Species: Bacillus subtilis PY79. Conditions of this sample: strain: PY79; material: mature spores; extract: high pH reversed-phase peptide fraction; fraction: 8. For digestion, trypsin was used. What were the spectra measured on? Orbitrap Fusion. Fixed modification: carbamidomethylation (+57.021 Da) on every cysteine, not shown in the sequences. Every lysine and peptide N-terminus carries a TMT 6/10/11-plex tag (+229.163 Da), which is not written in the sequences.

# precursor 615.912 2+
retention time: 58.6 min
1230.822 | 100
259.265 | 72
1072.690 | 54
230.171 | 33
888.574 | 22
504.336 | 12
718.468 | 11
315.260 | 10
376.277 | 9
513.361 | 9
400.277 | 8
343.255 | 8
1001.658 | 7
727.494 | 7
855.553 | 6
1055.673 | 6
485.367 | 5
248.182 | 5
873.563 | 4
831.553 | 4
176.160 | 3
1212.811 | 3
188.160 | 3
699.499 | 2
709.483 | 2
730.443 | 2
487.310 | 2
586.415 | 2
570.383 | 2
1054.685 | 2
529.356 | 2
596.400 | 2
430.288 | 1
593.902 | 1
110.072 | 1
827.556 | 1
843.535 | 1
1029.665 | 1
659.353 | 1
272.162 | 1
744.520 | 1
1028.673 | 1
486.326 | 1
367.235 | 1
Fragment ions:
  376.277 y(1) +K
  504.336 y(2) +Q
  718.468 y(4) +TI
  831.553 y(5) +L
  888.574 y(6) +G
  343.255 b(1) +I
  400.277 b(2) +G
  513.361 b(3) +L
  727.494 b(5) +TI
  855.553 b(6) +Q
  486.326 y(2)-18
  487.310 y(2)-17
  596.400 b(4)-18
  709.483 b(5)-18
  315.260 a(1)
  485.367 a(3)
  699.499 a(5)
  827.556 a(6)
  1230.822 precursor
  272.162 int. GLT
  230.171 cleaved tag
Sequences that fit: {"IGLTIQK": "98%"}
Modifications: only the fixed ones | Theoretical neutral mass: 1229.8113 Da | Protein: Peptide chain release factor 1 (prfA, P45872) | Residues: 320-326 | Organism: Bacillus subtilis | Order not shown by the fragments: T4-I5